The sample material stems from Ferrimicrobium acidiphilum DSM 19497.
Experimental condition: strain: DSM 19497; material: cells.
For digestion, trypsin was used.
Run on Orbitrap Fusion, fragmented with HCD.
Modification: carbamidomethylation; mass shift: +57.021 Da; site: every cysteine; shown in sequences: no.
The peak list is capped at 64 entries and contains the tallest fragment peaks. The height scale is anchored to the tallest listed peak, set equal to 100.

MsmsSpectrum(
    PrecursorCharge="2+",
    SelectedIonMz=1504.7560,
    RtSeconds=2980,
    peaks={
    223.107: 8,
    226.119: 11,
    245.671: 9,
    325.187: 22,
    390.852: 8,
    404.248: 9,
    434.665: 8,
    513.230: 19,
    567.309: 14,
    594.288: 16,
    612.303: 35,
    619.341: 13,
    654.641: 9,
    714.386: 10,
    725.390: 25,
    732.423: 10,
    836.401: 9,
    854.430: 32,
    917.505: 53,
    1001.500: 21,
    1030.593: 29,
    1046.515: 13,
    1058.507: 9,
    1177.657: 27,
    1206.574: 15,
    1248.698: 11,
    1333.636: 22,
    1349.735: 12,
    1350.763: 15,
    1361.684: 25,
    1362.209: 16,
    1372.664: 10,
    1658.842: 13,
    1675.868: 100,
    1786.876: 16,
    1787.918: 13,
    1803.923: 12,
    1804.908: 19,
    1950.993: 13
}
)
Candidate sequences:
1. ATN[Deamidated]PGAVLEFGFQPNDTAFLGQLQSSGIK	likely, 75%
Fragment matches: 1675.87 -> y16; 917.51 -> y9; 612.30 -> b7; 854.43 -> b9; 1030.59 -> y10; 1177.66 -> y11; 725.39 -> b8; 325.19 -> int. PGAV; 1333.64 -> b13; 1001.50 -> b10; 513.23 -> b6; 1786.88 -> y17-NH3; 594.29 -> b7-H2O; 1950.99 -> y18; 619.34 -> y6; 1658.84 -> y16-NH3; 1349.74 -> y13; 1803.92 -> y17; 226.12 -> int. QP; 1248.70 -> y12; 732.42 -> y7; 404.25 -> y4; 1058.51 -> b11; 836.40 -> b9-H2O